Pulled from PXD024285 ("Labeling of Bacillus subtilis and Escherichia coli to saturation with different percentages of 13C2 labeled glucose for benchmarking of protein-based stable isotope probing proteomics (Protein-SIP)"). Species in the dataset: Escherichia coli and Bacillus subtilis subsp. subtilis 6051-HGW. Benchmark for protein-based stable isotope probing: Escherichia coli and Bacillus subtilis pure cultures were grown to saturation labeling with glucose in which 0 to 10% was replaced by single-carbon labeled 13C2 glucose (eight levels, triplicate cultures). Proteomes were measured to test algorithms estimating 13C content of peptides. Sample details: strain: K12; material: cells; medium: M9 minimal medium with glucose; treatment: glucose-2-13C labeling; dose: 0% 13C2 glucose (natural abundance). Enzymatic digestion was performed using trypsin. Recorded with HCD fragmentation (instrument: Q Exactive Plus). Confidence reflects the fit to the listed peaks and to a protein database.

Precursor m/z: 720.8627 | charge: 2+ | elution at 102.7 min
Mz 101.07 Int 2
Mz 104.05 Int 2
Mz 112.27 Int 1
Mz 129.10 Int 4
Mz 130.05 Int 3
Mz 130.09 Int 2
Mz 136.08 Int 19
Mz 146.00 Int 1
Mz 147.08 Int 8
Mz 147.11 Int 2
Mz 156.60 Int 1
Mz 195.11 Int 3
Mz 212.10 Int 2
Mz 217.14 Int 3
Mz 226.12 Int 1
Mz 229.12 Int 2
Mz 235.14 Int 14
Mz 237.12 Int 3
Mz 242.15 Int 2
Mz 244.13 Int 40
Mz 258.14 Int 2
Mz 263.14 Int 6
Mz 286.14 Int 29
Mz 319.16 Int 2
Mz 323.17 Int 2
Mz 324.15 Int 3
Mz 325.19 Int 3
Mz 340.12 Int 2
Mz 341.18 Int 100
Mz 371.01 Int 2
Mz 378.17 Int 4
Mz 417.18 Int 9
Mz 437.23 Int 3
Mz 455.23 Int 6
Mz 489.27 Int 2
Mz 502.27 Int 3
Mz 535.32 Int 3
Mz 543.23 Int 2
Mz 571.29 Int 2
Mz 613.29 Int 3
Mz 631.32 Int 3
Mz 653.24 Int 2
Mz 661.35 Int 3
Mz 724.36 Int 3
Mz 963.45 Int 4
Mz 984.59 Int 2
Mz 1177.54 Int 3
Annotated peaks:
147.08 y(1) +Q
244.13 y(2) +P
341.18 y(3) +P
455.23 y(4) +N
286.14 b(3) +DGL
417.18 b(4) +M
631.32 b(6) +LT
130.05 y(1)-17
226.12 y(2)-18
323.17 y(3)-18
324.15 y(3)-17
613.29 b(6)-18
258.14 a(3)
195.11 int PP
212.10 int NP
242.15 int LQ
101.07 Q immonium
104.05 M immonium
Best hit: DGLMLTLQNNPPQ
Certainty: 0.99
Runners-up: none
PTMs: none
Molecular formula: C61H101N17O21S
Theoretical neutral mass: 1439.7079 Da
Error: +2.1 ppm
Matched intensity: 68%
Organism: Escherichia coli
Neutral mass: 1439.711 Da
Order not fixed by the main ion series: D1-L3, L5-T6, L7-N9